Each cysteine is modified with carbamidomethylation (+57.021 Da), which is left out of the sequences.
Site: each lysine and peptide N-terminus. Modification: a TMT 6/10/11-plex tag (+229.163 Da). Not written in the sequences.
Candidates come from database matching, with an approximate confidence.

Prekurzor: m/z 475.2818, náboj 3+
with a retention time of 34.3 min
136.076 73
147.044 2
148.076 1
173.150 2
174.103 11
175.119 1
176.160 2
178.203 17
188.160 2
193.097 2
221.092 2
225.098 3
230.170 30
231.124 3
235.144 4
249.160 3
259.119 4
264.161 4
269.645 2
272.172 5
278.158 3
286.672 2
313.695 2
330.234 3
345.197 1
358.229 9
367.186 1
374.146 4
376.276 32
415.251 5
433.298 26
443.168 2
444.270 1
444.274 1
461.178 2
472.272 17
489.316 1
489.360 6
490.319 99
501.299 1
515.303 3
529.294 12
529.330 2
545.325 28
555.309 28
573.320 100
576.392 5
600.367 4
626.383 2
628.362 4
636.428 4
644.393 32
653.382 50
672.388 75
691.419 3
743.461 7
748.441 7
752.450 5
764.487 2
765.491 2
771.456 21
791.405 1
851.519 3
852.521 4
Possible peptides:
  QGGTVVYGGK (0.99)
Modifications: only the fixed ones
Chemical formula: C58[13C]8H108N14[15N]2O18
Calculated monoisotopic mass: 1422.8237 Da
Error: -0.1 ppm
Matched intensity: 81%
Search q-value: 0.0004
Species: Mus musculus
Measured neutral mass: 1422.824 Da
Annotated peaks:
immonium Y 136.076
YG-28 internal 193.097
YG internal 221.092
whole tag 230.170
a1 330.234
b1 358.229
y1 376.276
b2 415.251
y2 433.298
a3 444.274
b3 472.272
y3 490.319
a4 545.325
b4-18 555.309
b4 573.320
a5 644.393
y4 653.382
b5 672.388
a6 743.461
y5 752.450
b6 771.456
y6 851.519

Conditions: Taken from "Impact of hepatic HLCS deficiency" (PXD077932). The sample comes from Mus musculus. The sample: run type: fraction series; material: liver; genotype: Hlcs floxed; time: 24 h fasted; tmt mix: eGFP-injected control and iCre-injected Hlcs liver knockout; fraction: 3. The peptides result from digestion with trypsin. Setup: Orbitrap Fusion Lumos, HCD.